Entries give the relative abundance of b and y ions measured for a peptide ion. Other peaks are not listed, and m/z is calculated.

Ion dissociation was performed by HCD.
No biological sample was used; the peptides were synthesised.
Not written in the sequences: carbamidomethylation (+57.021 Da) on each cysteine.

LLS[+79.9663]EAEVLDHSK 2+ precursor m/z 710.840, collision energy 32
147.113;160 (y_1)
227.175;470 (b_2)
234.145;350 (y_2)
371.204;679 (y_3)
394.174;160 (b_3)
449.735;80 (y_8^2)
486.231;480 (y_4)
594.271;50 (b_10^2)
597.756;60 (y_10^2)
599.315;739 (y_5)
698.383;719 (y_6)
827.426;929 (y_7)
898.463;999 (y_8)
1027.505;360 (y_9)
1194.504;360 (y_10)

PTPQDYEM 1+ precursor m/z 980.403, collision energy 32
199.108;130 (b_2)
279.101;120 (y_2)
424.219;100 (b_4)
539.246;110 (b_5)
557.191;20 (y_4)
685.250;50 (y_5)
702.309;50 (b_6)
782.303;999 (y_6)
831.352;60 (b_7)
883.350;90 (y_7)

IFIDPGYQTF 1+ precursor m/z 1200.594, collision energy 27
166.086;20 (y_1)
261.160;70 (b_2)
395.193;50 (y_3)
489.271;60 (b_4)
558.256;10 (y_4)
586.324;10 (b_5)
643.345;40 (b_6)
712.330;999 (y_6)
806.408;190 (b_7)
827.357;130 (y_7)
934.467;130 (b_8)
940.441;10 (y_8)
1035.515;50 (b_9)

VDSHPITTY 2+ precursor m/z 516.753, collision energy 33
182.081;999 (y_1)
215.103;70 (b_2)
283.129;340 (y_2)
384.177;30 (y_3)
439.194;420 (b_4)
536.246;100 (b_5)
594.313;70 (y_5)
649.330;220 (b_6)
750.378;140 (b_7)
818.404;30 (y_7)
851.426;80 (b_8)
933.431;50 (y_8)

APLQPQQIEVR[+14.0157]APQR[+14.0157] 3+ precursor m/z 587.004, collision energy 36
169.097;130 (b_2)
189.135;150 (y_1)
282.181;50 (b_3)
377.738;90 (y_6^2)
410.240;40 (b_4)
414.246;40 (y_3)
485.283;30 (y_4)
498.801;20 (y_8^2)
562.830;30 (y_9^2)
626.860;40 (y_10^2)
675.386;999 (y_11^2)
739.415;130 (y_12^2)
795.957;200 (y_13^2)
844.484;40 (y_14^2)

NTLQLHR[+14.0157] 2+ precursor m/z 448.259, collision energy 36
189.135;659 (y_1)
216.098;390 (b_2)
326.194;420 (y_2)
329.182;70 (b_3)
340.714;50 (y_5^2)
391.238;30 (y_6^2)
439.278;609 (y_3)
567.336;999 (y_4)
680.420;679 (y_5)
781.468;60 (y_6)

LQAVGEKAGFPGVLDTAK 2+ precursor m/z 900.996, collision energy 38
147.113;280 (y_1)
218.150;190 (y_2)
242.150;999 (b_2)
313.187;809 (b_3)
319.198;260 (y_3)
412.255;30 (b_4)
434.225;300 (y_4)
501.274;130 (b_10^2)
538.293;20 (y_11^2)
547.309;240 (y_5)
598.320;80 (b_6)
646.377;30 (y_6)
695.372;30 (y_14^2)
703.398;30 (y_7)
797.452;40 (b_8)
800.451;779 (y_8)
844.454;30 (y_17^2)
947.520;90 (y_9)
1001.541;110 (b_10)
1004.541;200 (y_10)
1075.578;170 (y_11)
1155.616;40 (b_12)
1203.673;80 (y_12)
1389.737;130 (y_14)

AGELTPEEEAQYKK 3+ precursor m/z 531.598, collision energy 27
129.066;170 (b_2)
147.113;20 (y_1)
258.108;200 (b_3)
275.208;10 (y_2)
371.193;40 (b_4)
438.271;20 (y_3)
472.240;30 (b_5)
512.751;20 (y_8^2)
561.277;999 (y_9^2)
566.330;10 (y_4)
611.801;609 (y_10^2)
637.367;20 (y_5)
668.343;280 (y_11^2)
732.864;150 (y_12^2)
761.375;280 (y_13^2)
766.409;20 (y_6)
895.452;30 (y_7)
1024.495;20 (y_8)
1121.547;110 (y_9)

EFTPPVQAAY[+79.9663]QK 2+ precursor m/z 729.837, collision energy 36
147.113;60 (y_1)
275.171;40 (y_2)
277.118;150 (b_2)
378.166;20 (b_3)
492.731;190 (y_8^2)
518.201;130 (y_3)
541.258;999 (y_9^2)
589.238;130 (y_4)
660.275;250 (y_5)
788.334;30 (y_6)
887.402;120 (y_7)
984.455;400 (y_8)
1081.508;320 (y_9)
1182.555;20 (y_10)

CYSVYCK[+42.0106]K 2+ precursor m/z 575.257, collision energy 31
147.113;759 (y_1)
317.218;999 (y_2)
324.101;120 (b_2)
411.133;90 (b_3)
477.249;290 (y_3)
640.312;619 (y_4)
739.381;120 (y_5)
826.413;699 (y_6)

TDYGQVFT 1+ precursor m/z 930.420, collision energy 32
217.082;416 (b_2)
267.134;216 (y_2)
380.145;633 (b_3)
437.167;416 (b_4)
565.225;999 (b_5)
664.294;533 (b_6)
811.362;67 (b_7)

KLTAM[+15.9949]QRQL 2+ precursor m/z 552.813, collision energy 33
132.102;50 (y_1)
242.186;325 (b_2)
260.160;50 (y_2)
343.234;75 (b_3)
414.271;50 (b_4)
416.262;75 (y_3)
423.237;75 (b_7^2)
432.224;50 (y_7^2)
487.266;150 (b_8^2)
488.766;25 (y_8^2)
691.356;150 (y_5)
762.393;275 (y_6)
863.440;999 (y_7)
976.524;350 (y_8)